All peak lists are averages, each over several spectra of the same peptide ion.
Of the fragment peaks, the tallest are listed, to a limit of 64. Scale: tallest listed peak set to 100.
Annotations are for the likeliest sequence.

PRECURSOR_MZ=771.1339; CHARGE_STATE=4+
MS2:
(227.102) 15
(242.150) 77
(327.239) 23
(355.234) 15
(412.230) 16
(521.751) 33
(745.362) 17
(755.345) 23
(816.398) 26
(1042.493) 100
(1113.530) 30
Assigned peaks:
- 412.230: y3 +HQK
- 745.362: y6 +GFE
- 816.398: y7 +A
- 1042.493: y9 +PE
- 521.751: y9²⁺
- 1113.530: y10 +A
- 242.150: b3 +VAA
- 355.234: b4 +I
- 327.239: a4
- 227.102: PE internal
Peptide call: VAAIQN(deam)GKPIFYMTASFQAPEAGFEHQK
Certainty: strong
Modifications: deamidation on N6; Bond coverage: 7 of 27; Source protein: Acyl-CoA thioesterase 2 (tesB, P0AGG2); Residues: 92-119; Taxon: Escherichia coli

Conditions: Material from Escherichia coli was analysed. Acquired with HCD fragmentation.